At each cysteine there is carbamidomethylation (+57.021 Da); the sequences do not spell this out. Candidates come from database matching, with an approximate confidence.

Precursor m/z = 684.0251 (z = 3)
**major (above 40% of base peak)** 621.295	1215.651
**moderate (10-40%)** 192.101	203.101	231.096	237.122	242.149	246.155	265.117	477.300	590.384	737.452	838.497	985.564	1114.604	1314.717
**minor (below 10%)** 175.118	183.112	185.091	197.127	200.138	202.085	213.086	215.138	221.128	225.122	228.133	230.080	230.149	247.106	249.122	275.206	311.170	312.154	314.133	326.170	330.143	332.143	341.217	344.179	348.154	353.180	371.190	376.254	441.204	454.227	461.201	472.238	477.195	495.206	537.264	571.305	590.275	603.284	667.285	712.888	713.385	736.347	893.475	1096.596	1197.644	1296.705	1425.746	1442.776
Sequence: YTTEIQVTEFTFLTTKK, 99%
Chemical formula: C95H148N20O30
Bonds covered: 13 of 16
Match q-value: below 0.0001
Protein: Single-stranded DNA-binding protein (Fjoh_1538, A5FJQ5)
Location: 97-113
Observed mass: 2049.053 Da
Peak labels:
275.206 y2
376.254 y3
477.300 y4
590.384 y5
737.452 y6
838.497 y7
985.564 y8
1114.604 y9
1215.651 y10
1314.717 y11
1442.776 y12
893.475 y15²⁺
265.117 b2
495.206 b4
736.347 b6
230.149 y4-H2O²⁺
1096.596 y9-H2O
1197.644 y10-H2O
1296.705 y11-H2O
1425.746 y12-NH3
712.888 y12-H2O²⁺
713.385 y12-NH3²⁺
247.106 b2-H2O
348.154 b3-H2O
477.195 b4-H2O
590.275 b5-H2O
237.122 a2
185.091 int. TT-H2O
197.127 int. LT-H2O
200.138 int. QV-CO
203.101 int. TT
213.086 int. TE-H2O
215.138 int. LT
221.128 int. FT-CO
228.133 int. QV
231.096 int. TE
242.149 int. IQ
249.122 int. FT
314.133 int. TTE-H2O
326.170 int. TEI-H2O
332.143 int. TTE
341.217 int. IQV
344.179 int. TEI
353.180 int. EIQ-H2O
371.190 int. EIQ
472.238 int. TEIQ

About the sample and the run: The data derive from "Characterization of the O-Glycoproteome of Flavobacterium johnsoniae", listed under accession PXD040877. The sample originates from Flavobacterium johnsoniae UW101. For digestion, trypsin was used. Spectra from Orbitrap Fusion Lumos.